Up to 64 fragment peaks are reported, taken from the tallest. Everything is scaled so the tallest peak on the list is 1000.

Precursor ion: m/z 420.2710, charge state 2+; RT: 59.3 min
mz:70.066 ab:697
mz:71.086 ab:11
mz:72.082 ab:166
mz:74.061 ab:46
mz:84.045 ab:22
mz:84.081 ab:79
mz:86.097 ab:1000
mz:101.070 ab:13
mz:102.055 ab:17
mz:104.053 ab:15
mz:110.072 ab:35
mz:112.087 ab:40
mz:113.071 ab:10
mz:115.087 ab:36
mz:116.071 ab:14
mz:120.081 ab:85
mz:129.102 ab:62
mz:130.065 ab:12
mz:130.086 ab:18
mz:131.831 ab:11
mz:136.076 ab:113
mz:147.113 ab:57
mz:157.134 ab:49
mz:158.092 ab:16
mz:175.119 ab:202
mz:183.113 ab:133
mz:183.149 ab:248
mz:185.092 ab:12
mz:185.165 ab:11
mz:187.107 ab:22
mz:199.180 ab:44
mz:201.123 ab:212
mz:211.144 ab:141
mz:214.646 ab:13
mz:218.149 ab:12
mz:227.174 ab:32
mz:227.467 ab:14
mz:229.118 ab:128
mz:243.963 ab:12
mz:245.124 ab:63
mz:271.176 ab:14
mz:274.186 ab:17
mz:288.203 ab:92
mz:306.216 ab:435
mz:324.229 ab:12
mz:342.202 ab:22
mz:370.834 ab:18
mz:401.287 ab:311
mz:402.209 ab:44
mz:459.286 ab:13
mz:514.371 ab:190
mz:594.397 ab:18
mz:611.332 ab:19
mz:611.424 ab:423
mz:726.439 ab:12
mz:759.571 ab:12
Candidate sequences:
1. LDPLILR: 99%
Chemical formula: C39H70N10O10; Calculated monoisotopic mass: 838.5276 Da; Error: -0.2 ppm; Matched intensity: 76%; Bonds covered: 5 of 6; Protein's organism: Myxococcus xanthus; Residues whose order the peaks leave open: L1-D2
Annotated peaks:
- 86.10: imm(L/I)
- 70.07: imm(P)
- 306.22: y5 2+
- 611.42: y5
- 401.29: y3
- 183.15: int. PL-CO
- 201.12: a2
- 175.12: y1
- 514.37: y4
- 211.14: int. PL
- 229.12: b2
- 288.20: y2
- 199.18: int. LI-CO
- 112.09: imm(R-NH3)
- 227.17: int. LI
- 594.40: y5-NH3
- 158.09: y1-NH3
- 271.18: y2-NH3
- 324.23: int. PLI

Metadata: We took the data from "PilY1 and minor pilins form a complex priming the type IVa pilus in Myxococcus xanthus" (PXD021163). Biological source: Myxococcus xanthus DK 1622. Conditions of this sample: strain: DK1622 derivative. The peptides result from digestion with trypsin. Note that the instrument was Q Exactive.